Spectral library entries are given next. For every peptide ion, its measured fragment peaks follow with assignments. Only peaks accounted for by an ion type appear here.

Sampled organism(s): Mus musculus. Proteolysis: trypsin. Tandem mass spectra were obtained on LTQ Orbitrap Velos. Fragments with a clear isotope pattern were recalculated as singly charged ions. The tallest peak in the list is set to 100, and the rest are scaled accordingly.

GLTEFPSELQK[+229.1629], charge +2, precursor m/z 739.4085
120.082	7 [F immonium],
143.119	22 [a(2)],
157.099	8 [internal PS-CO],
171.114	13 [b(2)],
185.094	8 [internal PS],
203.103	6 [internal TE-CO],
213.087	13 [internal TE-H2O],
230.172	15 [cleaved tag],
231.099	23 [internal TE],
254.152	32 [b(3)-H2O],
272.161	15 [b(3)],
296.127	7 [internal PSE-H2O],
314.135	11 [internal PSE],
376.277	27 [y(1)],
383.197	12 [b(4)-H2O],
401.205	5 [b(4)],
427.220	5 [internal PSEL],
465.781	12 [y(6)^2],
504.338	30 [y(2)],
617.421	26 [y(3)],
746.472	11 [y(4)],
833.496	17 [y(5)],
912.543	6 [y(6)-H2O],
930.553	100 [y(6)],
1077.620	18 [y(7)]
Confidence: confident